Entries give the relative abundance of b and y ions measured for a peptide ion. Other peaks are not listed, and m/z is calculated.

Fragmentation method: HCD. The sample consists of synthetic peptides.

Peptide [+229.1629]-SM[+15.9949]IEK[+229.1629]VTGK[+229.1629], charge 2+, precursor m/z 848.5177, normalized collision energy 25
317.202 32 b1
376.276 51 y1
433.297 93 y2
464.238 23 b2
495.839 72 y5²⁺
534.345 100 y3
560.361 21 y6²⁺
577.322 25 b3
633.413 63 y4
690.420 26 y8²⁺
706.364 71 b4
1063.622 36 b5
1119.714 56 y6
1162.691 77 b6
1263.738 54 b7
1320.760 44 b8
1379.833 25 y8

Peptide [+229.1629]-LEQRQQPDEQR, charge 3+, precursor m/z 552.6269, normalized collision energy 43
175.119 100 y1
303.178 73 y2
343.254 30 b1
378.732 18 b4²⁺
432.220 60 y3
442.761 10 b5²⁺
472.297 54 b2
506.790 28 b6²⁺
547.247 9 y4
592.792 26 y9²⁺
600.355 18 b3
612.830 90 b8²⁺
644.300 64 y5
677.352 29 b9²⁺
741.381 12 b10²⁺
772.358 14 y6
900.417 14 y7

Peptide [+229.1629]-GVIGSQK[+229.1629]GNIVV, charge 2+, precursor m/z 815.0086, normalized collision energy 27
287.192 4 b1
386.260 15 b2
499.344 14 b3
556.366 4 b4
564.861 11 b7²⁺
593.371 4 b8²⁺
643.398 2 b5
650.393 24 b9²⁺
706.935 72 b10²⁺
756.469 100 b11²⁺
771.456 3 b6
858.561 3 y6
986.620 1 y7
1073.652 1 y8
1130.673 6 y9
1243.757 4 y10

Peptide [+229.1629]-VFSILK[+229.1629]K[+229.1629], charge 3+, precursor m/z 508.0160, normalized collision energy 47
329.239 100 b1
367.270 5 y2²⁺
376.276 97 y1
423.812 10 y3²⁺
476.307 57 b2
480.355 13 y4²⁺
523.871 16 y5²⁺
563.339 92 b3
573.886 4 b6²⁺
597.405 28 y6²⁺
676.423 46 b4
733.534 15 y2
789.507 30 b5
846.618 13 y3
959.702 4 y4
1046.734 8 y5
1193.802 4 y6

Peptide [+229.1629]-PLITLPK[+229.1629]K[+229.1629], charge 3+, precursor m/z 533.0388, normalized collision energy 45
327.223 7 b1
367.270 6 y2²⁺
376.276 78 y1
415.797 43 y3²⁺
440.307 88 b2
472.339 17 y4²⁺
522.863 13 y5²⁺
553.391 62 b3
579.405 16 y6²⁺
654.439 65 b4
733.534 14 y2
767.523 21 b5
830.586 100 y3
943.670 17 y4
1044.718 22 y5
1157.802 6 y6
1270.886 5 y7

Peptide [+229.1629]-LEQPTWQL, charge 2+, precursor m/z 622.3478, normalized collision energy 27
132.102 2 y1
260.160 34 y2
343.254 2 b1
446.240 12 y3
472.297 10 b2
600.355 65 b3
644.340 10 y5
697.408 3 b4
798.456 100 b5
984.535 52 b6
1112.594 3 b7

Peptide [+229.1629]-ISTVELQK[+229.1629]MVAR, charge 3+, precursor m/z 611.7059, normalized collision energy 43
175.119 100 y1
246.156 17 y2
343.254 57 b1
345.224 13 y3
417.265 9 y5²⁺
430.286 30 b2
476.265 17 y4
531.334 65 b3
537.836 22 y7²⁺
630.402 48 b4
651.892 9 y9²⁺
679.426 43 b8²⁺
744.947 17 b9²⁺
745.932 43 y11²⁺
759.445 70 b5
794.481 9 b10²⁺
829.999 13 b11²⁺
833.523 9 y5
872.529 13 b6
961.581 9 y6
1000.588 9 b7
1074.666 9 y7
1203.708 9 y8
1302.776 4 y9
1490.856 9 y11

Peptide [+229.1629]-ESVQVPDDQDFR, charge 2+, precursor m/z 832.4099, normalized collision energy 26
175.119 8 y1
322.187 100 y2
359.213 17 b1
437.214 1 y3
446.245 8 b2
545.313 14 b3
565.273 38 y4
673.372 27 b4
680.300 36 y5
772.440 61 b5
892.380 34 y7
984.520 30 b7
991.448 9 y8
1099.547 31 b8
1119.506 10 y9
1218.575 6 y10
1227.605 2 b9
1305.607 13 y11
1342.632 60 b10
1489.701 4 b11

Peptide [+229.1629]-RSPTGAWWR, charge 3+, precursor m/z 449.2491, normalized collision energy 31
175.119 100 y1
193.639 51 b1²⁺
237.155 52 b2²⁺
274.142 11 y3²⁺
309.661 4 y4²⁺
336.206 12 b4²⁺
361.198 38 y2
364.716 11 b5²⁺
400.235 42 b6²⁺
437.222 5 y7²⁺
473.303 3 b2
480.738 1 y8²⁺
493.274 97 b7²⁺
547.278 55 y3
586.314 35 b8²⁺
618.315 25 y4
675.336 90 y5
728.425 2 b5
776.384 22 y6
799.462 18 b6
873.437 41 y7
960.469 9 y8
985.542 20 b7

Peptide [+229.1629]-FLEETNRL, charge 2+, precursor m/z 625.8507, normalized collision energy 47
132.102 4 y1
288.203 12 y2
377.239 100 b1
402.246 10 y3
490.323 61 b2
503.294 17 y4
619.365 72 b3
632.336 12 y5
748.408 38 b4
761.379 18 y6
849.456 8 b5
874.463 7 y7

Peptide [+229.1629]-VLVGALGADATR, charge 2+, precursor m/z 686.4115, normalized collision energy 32
175.119 31 y1
276.167 4 y2
329.239 79 b1
347.204 100 y3
442.323 62 b2
462.231 4 y4
533.268 3 y5
541.391 49 b3
590.289 13 y6
598.413 15 b4
669.450 33 b5
703.373 10 y7
774.410 8 y8
782.534 22 b6
831.432 60 y9
839.555 10 b7
910.592 9 b8
930.500 45 y10
1025.619 52 b9
1043.584 75 y11
1096.656 9 b10
1197.704 8 b11

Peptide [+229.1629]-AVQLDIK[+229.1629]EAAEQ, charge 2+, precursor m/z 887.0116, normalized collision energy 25
147.076 4 y1
301.207 11 b1
400.276 15 b2
528.334 9 b3
613.897 11 b7²⁺
641.418 8 b4
678.419 26 b8²⁺
713.937 26 b9²⁺
749.456 38 b10²⁺
756.445 30 b5
813.977 100 b11²⁺
869.529 4 b6
904.494 8 y6
1017.578 25 y7
1132.605 6 y8
1226.787 2 b7
1245.689 4 y9
1373.747 6 y10
1472.816 4 y11

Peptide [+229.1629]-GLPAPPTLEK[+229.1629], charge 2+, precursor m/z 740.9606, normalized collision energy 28
287.192 10 b1
376.276 15 y1
400.276 100 b2
457.281 21 y6²⁺
497.328 3 b3
505.318 7 y2
541.326 4 y8²⁺
568.366 48 b4
597.868 3 y9²⁺
618.402 3 y3
719.450 2 y4
816.503 8 y5
863.519 2 b7
913.556 51 y6
976.603 3 b8
984.593 4 y7
1081.646 64 y8
1105.646 6 b9
1194.729 3 y9

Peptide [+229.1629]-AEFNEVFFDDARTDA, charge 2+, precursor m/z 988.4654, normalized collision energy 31
301.207 18 b1
306.130 3 y3
430.250 27 b2
462.231 10 y4
533.268 100 y5
577.318 10 b3
648.295 33 y6
691.361 11 b4
763.322 4 y7
820.404 28 b5
835.904 10 b12²⁺
886.428 3 b13²⁺
910.390 6 y8
919.472 27 b6
943.942 46 b14²⁺
1057.458 9 y9
1066.541 12 b7
1156.527 6 y10
1213.609 4 b8
1285.570 3 y11
1328.636 13 b9
1399.612 4 y12
1443.663 21 b10
1514.700 1 b11
1546.681 5 y13
1675.724 3 y14